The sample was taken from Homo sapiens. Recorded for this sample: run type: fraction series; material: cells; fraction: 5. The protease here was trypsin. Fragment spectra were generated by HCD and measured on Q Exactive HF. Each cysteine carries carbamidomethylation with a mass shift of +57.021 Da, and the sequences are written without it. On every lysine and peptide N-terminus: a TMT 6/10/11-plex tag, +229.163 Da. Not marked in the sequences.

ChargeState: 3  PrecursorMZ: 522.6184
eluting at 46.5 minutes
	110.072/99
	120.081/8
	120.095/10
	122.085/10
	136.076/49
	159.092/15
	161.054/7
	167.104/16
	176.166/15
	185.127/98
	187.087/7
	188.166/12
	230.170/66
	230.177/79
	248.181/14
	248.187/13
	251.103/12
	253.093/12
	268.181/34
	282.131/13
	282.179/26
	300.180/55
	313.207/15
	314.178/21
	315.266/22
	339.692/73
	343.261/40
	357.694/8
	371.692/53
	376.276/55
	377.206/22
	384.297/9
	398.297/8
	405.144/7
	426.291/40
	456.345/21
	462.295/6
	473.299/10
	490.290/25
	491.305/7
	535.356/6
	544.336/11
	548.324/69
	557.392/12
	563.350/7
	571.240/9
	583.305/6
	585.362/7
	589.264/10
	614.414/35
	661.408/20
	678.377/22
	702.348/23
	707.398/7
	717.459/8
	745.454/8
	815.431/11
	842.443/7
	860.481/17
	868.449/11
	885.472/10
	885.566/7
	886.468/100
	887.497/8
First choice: M(+15.99)LHDYIGDK - 0.99
Modified residues: oxidation on M1 | Formula: C64[13C]8H114N14[15N]2O20S | Calculated mass: 1564.8325 Da | Measured neutral mass: 1564.833 Da | Residues the ladder does not order: none
Matched peaks: 376.276 = y_1+, 491.305 = y_2+, 548.324 = y_3+, 661.408 = y_4+, 377.206 = b_1+, 490.290 = b_2+, 314.178 = b_3++, 371.692 = b_4++, 426.291 = b_2-CH4SO+, 563.350 = b_3-CH4SO+, 678.377 = b_4-CH4SO+, 462.295 = a_2+, 110.072 = Imm-H, 136.076 = Imm-Y, 230.170 = intact tag